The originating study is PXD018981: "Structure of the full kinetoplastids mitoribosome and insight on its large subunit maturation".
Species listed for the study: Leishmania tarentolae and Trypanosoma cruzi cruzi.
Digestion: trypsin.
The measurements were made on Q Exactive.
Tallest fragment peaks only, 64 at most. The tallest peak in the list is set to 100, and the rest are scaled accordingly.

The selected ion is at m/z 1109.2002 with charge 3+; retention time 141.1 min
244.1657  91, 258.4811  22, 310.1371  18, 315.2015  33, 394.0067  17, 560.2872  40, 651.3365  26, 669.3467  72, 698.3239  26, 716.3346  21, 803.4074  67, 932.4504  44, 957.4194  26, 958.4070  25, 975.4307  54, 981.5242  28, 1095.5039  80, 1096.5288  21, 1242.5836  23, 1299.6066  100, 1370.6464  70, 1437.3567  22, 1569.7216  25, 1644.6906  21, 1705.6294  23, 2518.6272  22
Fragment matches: y2 at 244.1657; y3 at 315.2015; y5 at 560.2872; y8 at 803.4074; y9 at 932.4504; y10 at 1095.5039; y11 at 1242.5836; y12 at 1299.6066; y13 at 1370.6464; y15 at 1569.7216; b6 at 716.3346; b8 at 975.4307; b6-H2O at 698.3239; b8-H2O at 957.4194; b8-NH3 at 958.4070; int. PETLLD at 669.3467
Possible peptides:
- WNQSTVMQPETLLDLAQAGFYEGSVNMAPK 0.90
PTMs: none
Mass error: -0.2 ppm
Share of listed intensity explained: 79%